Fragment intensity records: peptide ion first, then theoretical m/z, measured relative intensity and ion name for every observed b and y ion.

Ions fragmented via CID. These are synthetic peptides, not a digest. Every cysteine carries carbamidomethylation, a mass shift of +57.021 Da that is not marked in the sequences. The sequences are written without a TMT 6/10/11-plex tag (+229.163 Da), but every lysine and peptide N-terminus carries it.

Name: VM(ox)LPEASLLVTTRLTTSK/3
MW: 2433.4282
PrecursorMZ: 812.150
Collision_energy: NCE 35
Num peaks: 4
665.403 333 y4
778.487 333 y5
923.546 999 y15++
980.088 666 y16++

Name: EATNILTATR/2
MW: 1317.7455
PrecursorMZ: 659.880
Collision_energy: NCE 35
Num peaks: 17
276.167 48 y2
347.204 81 y3
359.213 532 b1
430.250 306 b2
448.251 210 y4
531.298 177 b3
561.336 258 y5
645.341 709 b4
674.420 129 y6
758.425 983 b5
788.462 274 y7
871.509 886 b6
889.510 467 y8
960.547 999 y9
972.556 435 b7
1043.593 242 b8
1144.641 354 b9

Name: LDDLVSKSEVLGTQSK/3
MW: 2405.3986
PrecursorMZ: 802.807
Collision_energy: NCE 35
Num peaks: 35
343.254 60 b1
376.276 100 y1
458.281 260 b2
463.308 180 y2
573.308 639 b3
591.366 110 y3
615.379 150 b7++
658.895 120 b8++
686.392 120 b4
692.414 150 y4
723.416 899 b9++
749.435 569 y5
767.964 50 y10++
772.950 699 b10++
785.461 140 b5
811.480 140 y11++
829.492 569 b11++
858.003 230 b12++
861.014 80 y12++
862.520 360 y6
872.493 50 b6
908.527 220 b13++
917.556 999 y13++
961.588 230 y7
972.556 220 b14++
975.070 390 y14++
1016.072 90 b15++
1032.583 140 y15++
1090.631 70 y8
1177.663 100 y9
1229.751 10 b7
1316.783 10 b8
1445.825 20 b9
1544.894 20 b10
1657.978 20 b11

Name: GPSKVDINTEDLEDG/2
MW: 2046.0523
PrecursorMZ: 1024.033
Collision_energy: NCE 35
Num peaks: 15
578.361 40 b7++
635.382 60 b8++
677.262 30 y6
685.906 30 b9++
750.427 110 b10++
807.941 999 b11++
828.534 40 b4
864.483 140 b12++
927.603 50 b5
929.004 430 b13++
986.517 799 b14++
1005.437 20 y9
1042.630 240 b6
1155.714 50 b7
1269.757 30 b8

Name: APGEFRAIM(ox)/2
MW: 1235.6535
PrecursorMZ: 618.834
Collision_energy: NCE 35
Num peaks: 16
279.137 20 y2
301.207 649 b1
350.174 10 y3
398.260 10 b2
444.250 280 b6++
455.282 20 b3
468.734 40 y8++
479.769 240 b7++
506.276 20 y4
536.311 859 b8++
584.324 869 b4
653.344 559 y5
731.393 60 b5
839.408 30 y7
936.461 999 y8
1071.615 30 b8

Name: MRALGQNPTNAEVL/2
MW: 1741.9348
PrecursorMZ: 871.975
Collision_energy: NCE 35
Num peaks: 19
500.782 20 b7++
517.312 10 b2
549.308 10 b8++
599.832 20 b9++
656.853 190 b10++
692.372 180 b11++
701.433 40 b4
743.393 150 y7
756.893 999 b12++
758.454 90 b5
806.427 579 b13++
857.436 10 y8
886.513 40 b6
1000.556 130 b7
1042.516 10 y10
1198.656 10 b9
1312.699 20 b10
1383.736 20 b11
1512.779 20 b12